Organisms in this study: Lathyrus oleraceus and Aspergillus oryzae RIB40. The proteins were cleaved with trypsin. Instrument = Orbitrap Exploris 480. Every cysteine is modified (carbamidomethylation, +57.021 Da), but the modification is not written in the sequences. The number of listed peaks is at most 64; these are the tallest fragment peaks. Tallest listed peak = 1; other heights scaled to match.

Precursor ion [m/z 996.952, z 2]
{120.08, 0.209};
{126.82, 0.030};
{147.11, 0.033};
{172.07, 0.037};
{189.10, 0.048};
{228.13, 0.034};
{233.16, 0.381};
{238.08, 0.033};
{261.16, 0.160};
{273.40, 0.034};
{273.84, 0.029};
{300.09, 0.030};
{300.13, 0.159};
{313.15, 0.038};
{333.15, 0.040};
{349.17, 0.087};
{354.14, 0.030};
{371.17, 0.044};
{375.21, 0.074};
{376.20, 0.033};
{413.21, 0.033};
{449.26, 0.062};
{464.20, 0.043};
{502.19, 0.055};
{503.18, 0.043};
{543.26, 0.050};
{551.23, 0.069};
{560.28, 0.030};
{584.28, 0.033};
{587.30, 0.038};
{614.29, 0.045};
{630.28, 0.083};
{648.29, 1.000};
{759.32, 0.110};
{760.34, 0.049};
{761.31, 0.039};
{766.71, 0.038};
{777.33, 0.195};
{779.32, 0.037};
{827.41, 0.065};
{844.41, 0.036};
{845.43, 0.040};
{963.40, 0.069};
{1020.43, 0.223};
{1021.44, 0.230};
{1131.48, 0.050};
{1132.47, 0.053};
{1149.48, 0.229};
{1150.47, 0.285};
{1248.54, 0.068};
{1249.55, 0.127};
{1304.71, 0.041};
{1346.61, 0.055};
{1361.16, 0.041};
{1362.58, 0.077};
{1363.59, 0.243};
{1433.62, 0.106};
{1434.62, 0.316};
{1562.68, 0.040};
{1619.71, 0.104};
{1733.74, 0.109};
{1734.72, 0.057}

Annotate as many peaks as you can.
Imm-F at 120.08, y1 at 147.11, int(NG) at 172.07, int(IN) at 228.13, a2 at 233.16, b2 at 261.16, y3 at 349.17, int(NGQA) at 371.17, b3 at 375.21, int(INGQ) at 413.21, y4 at 464.20, b5-NH3 at 543.26, y5 at 551.23, b5 at 560.28, b6-NH3 at 614.29, y6-H2O at 630.28, y6 at 648.29, y7-H2O at 759.32, y7 at 777.33, b8-NH3 at 827.41, y8 at 963.40, y9 at 1020.43, y9 isotope at 1021.44, y10 at 1149.48, y10 isotope at 1150.47, y11 at 1248.54, y12 at 1362.58, y13 at 1433.62

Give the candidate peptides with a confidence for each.
FINGQANVEGWEPSDSDK
Probability correct: 0.99

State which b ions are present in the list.
b2, b3 and b5.

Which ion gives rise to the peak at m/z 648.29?
m/z 648.29 represents y6, namely the last 6 residues (PSDSDK), charge 1+.